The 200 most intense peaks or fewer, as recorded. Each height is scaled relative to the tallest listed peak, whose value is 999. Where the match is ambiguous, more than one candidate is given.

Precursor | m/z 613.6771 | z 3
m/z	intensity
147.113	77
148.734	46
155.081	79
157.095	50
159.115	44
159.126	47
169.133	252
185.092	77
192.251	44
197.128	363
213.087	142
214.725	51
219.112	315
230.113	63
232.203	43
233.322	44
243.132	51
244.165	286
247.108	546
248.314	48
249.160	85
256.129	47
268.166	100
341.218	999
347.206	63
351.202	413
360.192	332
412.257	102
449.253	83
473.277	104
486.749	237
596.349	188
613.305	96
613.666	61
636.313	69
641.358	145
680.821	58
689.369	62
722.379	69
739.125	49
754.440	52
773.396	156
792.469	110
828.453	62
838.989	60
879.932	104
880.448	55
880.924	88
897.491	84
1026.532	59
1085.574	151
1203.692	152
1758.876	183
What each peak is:
m/z 147.113: y1 +K
m/z 244.165: y2 +P
m/z 341.218: y3 +P
m/z 412.257: y4 +A
m/z 641.358: y6 +TQ
m/z 754.440: y7 +I
m/z 1203.692: y11
m/z 247.108: b2 +[+26.0157]-YG
m/z 360.192: b3 +L
m/z 473.277: b4 +I
m/z 773.396: b6 +YH
m/z 486.749: b8++ +AQ
m/z 1085.574: b9 +L
m/z 219.112: a2
m/z 230.113: int TQ
Possible sequences: {"[+26.0157]-YGLIYHAQLITQAPPK": "85%"}
Modified residues: an acetaldehyde adduct on the N-terminus | Theoretical neutral mass: 1838.0091 Da | Share of listed intensity explained: 51% | Protein: Nop domain-containing protein (nol-58, O45012) | Residues: 336-351 | Measured neutral mass: 1838.009 Da

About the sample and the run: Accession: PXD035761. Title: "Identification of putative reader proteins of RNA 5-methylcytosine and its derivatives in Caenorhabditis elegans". Sample species: Caenorhabditis elegans. Sample details: material: whole worm lysate, RNA bait pulldown; time: gravid adult; medium: NGM plates with E. coli HB101. The peptides result from digestion with trypsin. Run on Q Exactive. Multiply charged fragments may be listed at their singly charged m/z, since the data were charge-deconvoluted.